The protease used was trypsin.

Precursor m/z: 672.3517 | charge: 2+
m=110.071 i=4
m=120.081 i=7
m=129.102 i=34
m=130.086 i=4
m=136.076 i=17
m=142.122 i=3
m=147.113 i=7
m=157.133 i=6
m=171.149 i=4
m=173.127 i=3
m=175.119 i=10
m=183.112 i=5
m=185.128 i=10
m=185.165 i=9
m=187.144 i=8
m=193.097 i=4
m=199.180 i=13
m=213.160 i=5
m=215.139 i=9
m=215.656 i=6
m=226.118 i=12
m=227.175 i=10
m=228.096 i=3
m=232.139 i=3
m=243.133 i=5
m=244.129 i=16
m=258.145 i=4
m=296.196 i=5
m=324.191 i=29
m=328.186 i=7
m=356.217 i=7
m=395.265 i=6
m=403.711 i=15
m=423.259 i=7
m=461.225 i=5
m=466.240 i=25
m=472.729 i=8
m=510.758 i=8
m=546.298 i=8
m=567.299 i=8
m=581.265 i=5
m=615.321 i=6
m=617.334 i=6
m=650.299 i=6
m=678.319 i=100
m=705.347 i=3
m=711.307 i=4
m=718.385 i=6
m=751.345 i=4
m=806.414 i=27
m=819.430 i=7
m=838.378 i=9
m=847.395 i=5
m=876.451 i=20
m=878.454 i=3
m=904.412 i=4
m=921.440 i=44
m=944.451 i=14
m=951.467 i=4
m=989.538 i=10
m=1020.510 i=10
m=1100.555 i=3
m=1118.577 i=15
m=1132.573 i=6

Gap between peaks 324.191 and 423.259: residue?
The residue matching the gap of 99.068 is valine (V), residue mass 99.068.

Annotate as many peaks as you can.
ion	m/z
y1 +R	175.119
y2 +G	232.139
y4 +YA	466.240
y5 +D	581.265
y6 +P	678.319
y7 +K	806.414
y7++	403.711
y8 +D	921.440
y8++	461.225
y9 +V	1020.510
y9++	510.758
y10++ +L	567.299
b3 +(-17.03)-QVL	324.191
b4 +V	423.259
b8	878.454
y8-NH3	904.412
b2-H2O	193.097
a2	183.112
a3	296.196
a4	395.265
int. VL-CO	185.165
int. VL	213.160
int. DK	244.129
int. LVD	328.186
Imm-Y	136.076

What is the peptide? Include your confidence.
* (-17.03)-QVLVDKPDYAGR: near certain, 99%

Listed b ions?
b3, b4 and b8.

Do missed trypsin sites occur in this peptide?
It has none.

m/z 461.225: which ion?
The peak at m/z 461.225 is assigned to y8++, which represents the last 8 residues (DKPDYAGR), charge 2+.

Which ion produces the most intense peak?
m/z 678.319 = y6; the last 6 residues (PDYAGR), charge 1+.